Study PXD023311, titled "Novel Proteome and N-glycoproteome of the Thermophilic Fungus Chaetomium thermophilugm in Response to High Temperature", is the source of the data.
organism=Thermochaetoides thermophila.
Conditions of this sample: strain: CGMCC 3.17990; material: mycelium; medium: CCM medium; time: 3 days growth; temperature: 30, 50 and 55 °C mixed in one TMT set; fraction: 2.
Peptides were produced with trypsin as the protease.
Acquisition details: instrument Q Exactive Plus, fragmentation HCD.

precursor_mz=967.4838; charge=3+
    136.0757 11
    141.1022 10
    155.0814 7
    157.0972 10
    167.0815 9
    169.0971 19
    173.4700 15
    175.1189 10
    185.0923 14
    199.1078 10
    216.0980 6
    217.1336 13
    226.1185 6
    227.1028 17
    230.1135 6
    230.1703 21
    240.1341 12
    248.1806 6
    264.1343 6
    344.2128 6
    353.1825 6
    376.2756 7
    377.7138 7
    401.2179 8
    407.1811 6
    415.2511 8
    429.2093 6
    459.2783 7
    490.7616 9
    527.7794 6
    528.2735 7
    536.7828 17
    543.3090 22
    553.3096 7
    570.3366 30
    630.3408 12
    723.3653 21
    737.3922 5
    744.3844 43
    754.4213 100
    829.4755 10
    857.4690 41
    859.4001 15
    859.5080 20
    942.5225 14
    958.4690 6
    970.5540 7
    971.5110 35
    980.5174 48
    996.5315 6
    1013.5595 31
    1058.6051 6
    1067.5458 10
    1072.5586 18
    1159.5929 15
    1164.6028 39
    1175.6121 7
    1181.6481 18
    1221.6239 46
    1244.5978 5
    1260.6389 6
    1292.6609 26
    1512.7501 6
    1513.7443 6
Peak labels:
175.1189: y1 +R
570.3366: y5
754.4213: y7 +PS
377.7138: y7^2
980.5174: y9 +PE
490.7616: y9^2
1067.5458: y10 +S
1164.6028: y11 +P
1221.6239: y12 +G
1292.6609: y13 +A
1512.7501: y15 +GY
344.2128: b1 +[TMT6plex]-N
415.2511: b2 +A
543.3090: b3 +Q
630.3408: b4 +S
744.3844: b5 +N
857.4690: b6 +L
971.5110: b7 +N
1072.5586: b8 +T
1159.5929: b9 +S
1260.6389: b10 +T
553.3096: y5-NH3
737.3922: y7-NH3
829.4755: a6
155.0814: internal GP
157.0972: internal PS-CO
167.0815: internal PS-H2O
185.0923: internal PS
199.1078: internal PE-CO
216.0980: internal QS
226.1185: internal AGP
227.1028: internal PE
230.1135: internal TQ
429.2093: internal SNLN
136.0757: Imm-Y
230.1703: cleaved tag
1513.7443: y15 13C
Rank 1: [TMT6plex]-NAQSNLNTSTQGYAGPSPEPSPGLQR [high]
Mods: a TMT 6/10/11-plex tag on the N-terminus | Molecular formula: C119[13C]4H195N36[15N]O44 | Calculated mass: 2899.4263 Da | Bonds covered: 19 of 25 | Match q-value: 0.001 | Protein match: non-specific serine/threonine protein kinase (CTHT_0007310, G0RYN4) | Species: Chaetomium thermophilum | Observed mass: 2899.430 Da | Order not fixed by the main ion series: G12-Y13, P18-E19, P20-S21, P22-Q25